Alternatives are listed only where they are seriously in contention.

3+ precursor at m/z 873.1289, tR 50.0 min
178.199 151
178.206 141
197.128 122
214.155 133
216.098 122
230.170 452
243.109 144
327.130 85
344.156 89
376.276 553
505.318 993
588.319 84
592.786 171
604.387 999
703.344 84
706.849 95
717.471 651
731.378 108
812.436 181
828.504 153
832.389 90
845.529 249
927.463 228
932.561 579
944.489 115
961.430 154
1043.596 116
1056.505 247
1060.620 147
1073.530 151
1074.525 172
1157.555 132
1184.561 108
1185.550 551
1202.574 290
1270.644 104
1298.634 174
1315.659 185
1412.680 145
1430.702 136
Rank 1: QLDDK(tmt)DEEINQQSQLVEK(tmt)
P(correct): 0.99
Elemental formula: C105[13C]8H187N27[15N]2O41
Theoretical neutral mass: 2616.3648 Da
Mass error: +0.0 ppm
Backbone bonds with an ion: 11 of 17
Order not fixed by the main ion series: Q1-D6, N10-Q11
Assignments: y3 = 604.387, y2 = 505.318, y4 = 717.471, y6 = 932.561, y1 = 376.276, b8-NH3 = 1185.550, intact tag = 230.170, b8 = 1202.574, y5 = 845.529, b7-NH3 = 1056.505, b6-NH3 = 927.463, b9 = 1315.659, b5-NH3 = 812.436, b9-NH3 = 1298.634, b7 iso1 = 1074.525, b8-H2O(2+) = 592.786, y5-NH3 = 828.504, b7 = 1073.530, y7 = 1060.620, b10-NH3 = 1412.680, int NQ = 243.109, a2 = 214.155, int QS = 216.098, y7-NH3 = 1043.596, b6 = 944.489, b8-H2O = 1184.561, int K(tmt)DEE = 731.378, int QQS = 344.156, int DDK(tmt) = 588.319, int DDK(tmt)D = 703.344

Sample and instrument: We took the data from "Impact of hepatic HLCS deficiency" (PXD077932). Taxon: Mus musculus. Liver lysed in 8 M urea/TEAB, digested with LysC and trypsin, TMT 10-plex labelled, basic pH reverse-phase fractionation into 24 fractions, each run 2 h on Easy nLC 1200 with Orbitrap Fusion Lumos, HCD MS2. Sample conditions: run type: fraction series; material: liver; genotype: Hlcs floxed; time: 24 h fasted; tmt mix: eGFP-injected control and iCre-injected Hlcs liver knockout; fraction: 11. Enzymatic digestion was performed using trypsin. Recorded with HCD fragmentation (instrument: Orbitrap Fusion Lumos).